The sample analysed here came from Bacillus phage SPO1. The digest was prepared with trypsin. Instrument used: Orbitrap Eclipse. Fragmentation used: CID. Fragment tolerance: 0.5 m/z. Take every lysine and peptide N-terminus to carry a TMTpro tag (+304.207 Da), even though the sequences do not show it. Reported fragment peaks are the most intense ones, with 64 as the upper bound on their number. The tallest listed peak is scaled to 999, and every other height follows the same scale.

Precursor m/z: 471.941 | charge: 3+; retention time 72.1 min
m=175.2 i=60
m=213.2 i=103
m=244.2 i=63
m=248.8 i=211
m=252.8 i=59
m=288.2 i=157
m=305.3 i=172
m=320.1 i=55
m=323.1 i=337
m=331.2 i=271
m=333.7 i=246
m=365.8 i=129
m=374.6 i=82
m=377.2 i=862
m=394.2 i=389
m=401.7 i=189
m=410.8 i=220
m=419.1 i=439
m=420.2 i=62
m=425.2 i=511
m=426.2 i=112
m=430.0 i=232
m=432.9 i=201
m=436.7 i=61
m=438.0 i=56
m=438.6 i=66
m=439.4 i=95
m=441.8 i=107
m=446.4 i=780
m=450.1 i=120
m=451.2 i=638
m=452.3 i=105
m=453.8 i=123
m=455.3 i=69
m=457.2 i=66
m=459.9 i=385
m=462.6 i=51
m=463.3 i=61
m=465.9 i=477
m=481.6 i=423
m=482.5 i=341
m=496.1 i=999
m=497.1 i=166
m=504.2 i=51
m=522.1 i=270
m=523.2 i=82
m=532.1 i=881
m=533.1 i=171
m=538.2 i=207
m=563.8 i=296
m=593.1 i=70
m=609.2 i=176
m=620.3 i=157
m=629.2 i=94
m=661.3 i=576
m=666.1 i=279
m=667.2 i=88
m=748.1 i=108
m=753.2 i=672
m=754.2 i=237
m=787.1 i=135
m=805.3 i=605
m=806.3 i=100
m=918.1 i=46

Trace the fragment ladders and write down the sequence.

Converting the precursor at m/z 471.941 (3+) to neutral mass gives 1412.801 Da.

The y-ion series, read from the C-terminus, with a start of 19.018 (water plus a proton):
y1 175.2: +156.2 = R
y2 288.2: +113.0 = L/I
y3 425.2: +137.0 = H
y4 496.1: +70.9 = A
y5 609.2: +113.1 = L/I
y6 666.1: +56.9 = G
y7 753.2: +87.1 = S
From the last y ion to the whole peptide (MH+): 660.6 = an unassigned stretch

The b-ion series, read from the N-terminus, with a start of 1.007 (one proton):
b1 419.1: +418.1 = N with the terminal +304.21
b2 532.1: +113.0 = L/I
b3 661.3: +129.2 = E
b4 748.1: +86.8 = S
b5 805.3: +57.2 = G

The peptide that matches is NIESGIAHIR, with a calculated mass of 1412.806 Da. The steps do not tell L from I, so the letters chosen there are not shown by the ladders.

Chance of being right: 99%
Peak labels: 175.2 = y1; 213.2 = y3++; 288.2 = y2; 305.3 = y5++; 333.7 = y6++; 377.2 = y7++; 394.2 = b5-H2O++; 419.1 = b1; 420.2 = b1 iso1; 425.2 = y3; 426.2 = y3 iso1; 441.8 = y8++; 459.9 = b6++; 465.9 = precursor-H2O+++; 496.1 = y4; 497.1 = y4 iso1; 504.2 = a2; 532.1 = b2; 533.1 = b2 iso1; 563.8 = b8++; 609.2 = y5; 620.3 = b9++; 661.3 = b3; 666.1 = y6; 667.2 = y6 iso1; 748.1 = b4; 753.2 = y7; 754.2 = y7 iso1; 805.3 = b5; 806.3 = b5 iso1